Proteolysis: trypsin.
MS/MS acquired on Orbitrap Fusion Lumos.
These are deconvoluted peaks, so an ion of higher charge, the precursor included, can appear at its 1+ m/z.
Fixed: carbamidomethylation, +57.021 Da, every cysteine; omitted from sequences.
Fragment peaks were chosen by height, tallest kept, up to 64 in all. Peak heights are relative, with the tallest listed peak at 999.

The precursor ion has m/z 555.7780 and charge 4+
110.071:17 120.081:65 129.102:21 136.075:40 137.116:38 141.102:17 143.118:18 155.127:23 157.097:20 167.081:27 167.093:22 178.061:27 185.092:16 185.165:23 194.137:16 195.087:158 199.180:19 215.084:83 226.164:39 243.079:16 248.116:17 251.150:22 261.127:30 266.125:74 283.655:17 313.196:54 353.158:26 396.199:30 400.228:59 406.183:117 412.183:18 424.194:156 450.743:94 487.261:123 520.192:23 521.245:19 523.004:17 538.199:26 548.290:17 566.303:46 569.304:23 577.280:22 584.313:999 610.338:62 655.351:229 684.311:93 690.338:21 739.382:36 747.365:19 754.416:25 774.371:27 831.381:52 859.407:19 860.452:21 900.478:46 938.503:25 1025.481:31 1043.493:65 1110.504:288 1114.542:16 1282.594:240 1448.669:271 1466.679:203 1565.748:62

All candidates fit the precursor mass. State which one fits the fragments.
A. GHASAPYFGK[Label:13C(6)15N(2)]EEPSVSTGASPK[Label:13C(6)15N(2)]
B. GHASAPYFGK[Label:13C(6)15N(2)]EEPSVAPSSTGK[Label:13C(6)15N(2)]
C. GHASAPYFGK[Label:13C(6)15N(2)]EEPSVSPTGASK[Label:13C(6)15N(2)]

GHASAPYFGK[Label:13C(6)15N(2)]EEPSVAPSSTGK[Label:13C(6)15N(2)], candidate B.

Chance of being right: 99%
Identified fragments:
110.071 Imm-H
120.081 Imm-F
136.075 Imm-Y
137.116 y(1)-H2O
155.127 y(1)
157.097 int PS-CO
167.081 int PS-H2O
167.093 a(2)
185.092 int PS
194.137 y(2)-H2O
195.087 b(2)
248.116 b(3)-H2O
261.127 b(6)++
266.125 b(3)
283.655 y(6)-H2O++
313.196 y(3)
353.158 b(4)
396.199 a(5)
400.228 y(4)
406.183 b(5)-H2O
424.194 b(5)
487.261 y(5)
521.245 b(6)
566.303 y(6)-H2O
577.280 b(11)++
584.313 y(6)
655.351 y(7)
684.311 b(7)
754.416 y(8)
774.371 b(15)-H2O++
831.381 b(8)
938.503 y(10)
1282.594 b(12)
1448.669 b(14)-H2O
1466.679 b(14)
1565.748 b(15)